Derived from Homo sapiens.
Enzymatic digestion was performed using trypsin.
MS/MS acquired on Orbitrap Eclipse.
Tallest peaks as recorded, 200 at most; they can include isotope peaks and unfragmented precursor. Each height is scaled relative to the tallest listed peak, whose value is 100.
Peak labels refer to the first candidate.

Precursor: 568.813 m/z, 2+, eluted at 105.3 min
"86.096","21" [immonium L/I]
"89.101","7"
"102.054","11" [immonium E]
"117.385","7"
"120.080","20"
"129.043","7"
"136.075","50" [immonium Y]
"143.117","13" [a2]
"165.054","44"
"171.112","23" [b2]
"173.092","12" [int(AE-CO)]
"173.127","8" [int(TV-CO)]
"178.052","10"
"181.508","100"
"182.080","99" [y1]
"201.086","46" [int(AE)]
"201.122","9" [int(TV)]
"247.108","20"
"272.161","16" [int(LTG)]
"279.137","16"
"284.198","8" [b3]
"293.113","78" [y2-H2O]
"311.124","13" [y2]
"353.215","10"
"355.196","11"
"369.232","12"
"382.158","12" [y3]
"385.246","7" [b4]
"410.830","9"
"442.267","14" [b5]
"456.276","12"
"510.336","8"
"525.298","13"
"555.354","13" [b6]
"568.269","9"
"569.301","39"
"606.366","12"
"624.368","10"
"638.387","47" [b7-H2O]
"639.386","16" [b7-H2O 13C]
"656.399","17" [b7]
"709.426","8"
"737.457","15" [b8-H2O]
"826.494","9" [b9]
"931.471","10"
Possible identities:
1. VALTGLTVAEY	99%
Formula: C52H85N11O17; Monoisotopic mass: 1135.6125 Da; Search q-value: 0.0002; Protein match: ATP synthase F(1) complex subunit beta, mitochondrial (ATP5F1B, P06576); Protein positions: 282-292; Taxon: Homo sapiens; Residues whose order the peaks leave open: V1-A2